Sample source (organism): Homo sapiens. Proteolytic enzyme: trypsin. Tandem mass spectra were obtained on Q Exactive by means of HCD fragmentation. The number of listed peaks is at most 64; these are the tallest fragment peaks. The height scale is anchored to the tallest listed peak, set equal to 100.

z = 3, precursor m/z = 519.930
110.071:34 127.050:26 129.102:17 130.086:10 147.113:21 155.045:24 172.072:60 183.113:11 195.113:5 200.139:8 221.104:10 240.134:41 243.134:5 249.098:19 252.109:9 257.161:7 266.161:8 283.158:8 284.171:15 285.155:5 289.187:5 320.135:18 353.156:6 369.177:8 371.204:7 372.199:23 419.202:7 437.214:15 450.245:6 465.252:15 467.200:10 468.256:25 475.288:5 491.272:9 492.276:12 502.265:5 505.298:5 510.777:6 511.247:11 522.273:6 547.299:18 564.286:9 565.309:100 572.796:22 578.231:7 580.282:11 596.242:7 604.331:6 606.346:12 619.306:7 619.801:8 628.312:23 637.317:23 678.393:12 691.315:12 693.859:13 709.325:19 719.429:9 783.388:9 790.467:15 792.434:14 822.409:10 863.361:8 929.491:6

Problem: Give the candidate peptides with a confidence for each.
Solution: GNIETNHNLPPSHK
Assignment confidence: 99%
Also possible: n/a

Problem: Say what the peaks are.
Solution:
147.113 → y1+
284.171 → y2+
371.204 → y3+
468.256 → y4+
565.309 → y5+
283.158 → y5++
678.393 → y6+
792.434 → y7+
929.491 → y8+
465.252 → y8++
522.273 → y9++
572.796 → y10++
637.317 → y11++
693.859 → y12++
172.072 → b2+
285.155 → b3+
129.102 → y1-H2O+
130.086 → y1-NH3+
266.161 → y2-H2O+
450.245 → y4-H2O+
547.299 → y5-H2O+
564.286 → y10-NH3++
628.312 → y11-H2O++
155.045 → b2-NH3+
863.361 → b8-NH3+
257.161 → a3+
195.113 → internal-PP
243.134 → internal-IE
252.109 → internal-NH
353.156 → internal-TNH
419.202 → internal-PPSH
467.200 → internal-TNHN
110.071 → Imm-H

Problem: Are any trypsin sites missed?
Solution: No, none.

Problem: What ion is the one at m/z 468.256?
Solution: The ion y4+ gives the peak at m/z 468.256; it corresponds to the last 4 residues (PSHK), charge 1+.

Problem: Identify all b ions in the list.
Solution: b2 and b3.